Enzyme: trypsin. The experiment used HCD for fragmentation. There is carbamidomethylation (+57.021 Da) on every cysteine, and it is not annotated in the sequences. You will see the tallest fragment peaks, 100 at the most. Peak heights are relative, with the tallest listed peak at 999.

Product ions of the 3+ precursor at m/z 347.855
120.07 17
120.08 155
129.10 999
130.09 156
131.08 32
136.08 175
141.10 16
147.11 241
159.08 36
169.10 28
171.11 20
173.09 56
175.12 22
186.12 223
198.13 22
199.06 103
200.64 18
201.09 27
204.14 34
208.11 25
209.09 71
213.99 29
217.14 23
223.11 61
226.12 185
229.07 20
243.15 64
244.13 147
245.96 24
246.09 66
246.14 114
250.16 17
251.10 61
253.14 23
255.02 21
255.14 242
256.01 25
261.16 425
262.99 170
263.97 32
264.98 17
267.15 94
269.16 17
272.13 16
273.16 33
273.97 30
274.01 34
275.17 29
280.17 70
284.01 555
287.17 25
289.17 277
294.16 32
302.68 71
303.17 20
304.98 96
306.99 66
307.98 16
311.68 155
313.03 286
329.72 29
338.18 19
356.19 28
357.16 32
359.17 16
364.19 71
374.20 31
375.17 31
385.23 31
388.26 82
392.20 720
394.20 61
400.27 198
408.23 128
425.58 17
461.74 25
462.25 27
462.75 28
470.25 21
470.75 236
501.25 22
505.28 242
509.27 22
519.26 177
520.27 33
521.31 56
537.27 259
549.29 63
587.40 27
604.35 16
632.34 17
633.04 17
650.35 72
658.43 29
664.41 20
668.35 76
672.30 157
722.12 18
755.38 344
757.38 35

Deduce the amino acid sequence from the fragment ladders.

Taking the precursor at m/z 347.855 with its charge of 3+, we get a neutral mass of 1040.543 Da.

With water plus a proton (19.018) as the starting point, the y ladder from the C-terminus reads:
y1 147.11: +128.09 = K
y2 261.16: +114.05 = N
y3 392.20: +131.04 = M
y4 505.28: +113.08 = L/I
y5 668.35: +163.07 = Y
y6 755.38: +87.03 = S
Whole peptide (MH+) minus the last y ion: 286.17 = an unread stretch

From the N-terminus, the b series, with one proton (1.007) as its origin:
b2 159.08: +158.07 = a gap consistent with A + S, or G + T
b3 287.17: +128.09 = K
b4 374.20: +87.03 = S
b5 537.27: +163.07 = Y
b6 650.35: +113.08 = L/I
Last b ion to whole peptide (MH+, less water): 373.19 = an unread stretch

Together the steps give [gap 158.07]KSYLMNK, with each open stretch written as its mass. Mass does not tell L from I, so L stands for either.

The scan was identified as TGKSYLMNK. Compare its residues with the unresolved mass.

158.07 = TG (calculated 158.069)
The peptide's calculated mass is 1040.532 Da.

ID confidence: very high
Matched peaks:
- y1-H2O, 129.10
- y1-NH3, 130.09
- y2²⁺, 131.08
- imm(Y), 136.08
- y1, 147.11
- b2, 159.08
- y2-H2O, 243.15
- y2-NH3, 244.13
- y4²⁺, 253.14
- y2, 261.16
- b3-H2O, 269.16
- internal GKS, 273.16
- b3, 287.17
- b4-H2O, 356.19
- internal LMN, 359.17
- internal SYL, 364.19
- b4, 374.20
- y3-NH3, 375.17
- y3, 392.20
- y8-H2O²⁺, 461.74
- y8-H2O²⁺ iso1, 462.25
- y8-H2O²⁺ iso2, 462.75
- y8²⁺, 470.75
- y4, 505.28
- a5, 509.27
- b5-H2O, 519.26
- b5, 537.27
- b6-H2O, 632.34
- b6, 650.35
- y5, 668.35
- y6, 755.38